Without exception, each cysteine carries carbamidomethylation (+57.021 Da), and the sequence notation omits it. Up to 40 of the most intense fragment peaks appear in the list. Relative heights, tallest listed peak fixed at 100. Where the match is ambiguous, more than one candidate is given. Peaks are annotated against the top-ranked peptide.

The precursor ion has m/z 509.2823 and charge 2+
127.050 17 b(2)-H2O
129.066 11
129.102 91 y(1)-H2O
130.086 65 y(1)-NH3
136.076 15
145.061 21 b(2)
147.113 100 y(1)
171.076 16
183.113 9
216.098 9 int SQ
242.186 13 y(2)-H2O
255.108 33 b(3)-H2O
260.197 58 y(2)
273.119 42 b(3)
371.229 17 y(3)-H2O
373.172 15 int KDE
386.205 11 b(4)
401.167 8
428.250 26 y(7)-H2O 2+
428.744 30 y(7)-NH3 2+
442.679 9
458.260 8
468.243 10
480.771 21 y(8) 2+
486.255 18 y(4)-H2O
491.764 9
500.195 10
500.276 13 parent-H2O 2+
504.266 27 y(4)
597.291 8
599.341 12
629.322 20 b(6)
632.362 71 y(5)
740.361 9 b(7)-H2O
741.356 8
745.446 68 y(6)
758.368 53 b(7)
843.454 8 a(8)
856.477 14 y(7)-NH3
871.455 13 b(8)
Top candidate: GSQIKDEIK
Est. probability: 99%
Mods: none
Calculated mass: 1016.5502 Da
Mass error: -0.2 ppm
Matched intensity: 87%
Cleavages seen: 8 of 8
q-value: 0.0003
Measured neutral mass: 1016.550 Da
Cleavage: one end was not made by the enzyme

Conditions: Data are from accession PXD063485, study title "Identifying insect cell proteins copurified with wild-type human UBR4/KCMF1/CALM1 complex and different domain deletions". The sample was obtained from Trichoplusia ni. Sample conditions: strain: High Five cells; material: purified recombinant human UBR4/KCMF1/CALM1 complex with copurified insect proteins; extract: HisTrap affinity and size-exclusion purification. Digestion was done with trypsin. Spectra from Orbitrap Exploris 480, fragmentation method HCD.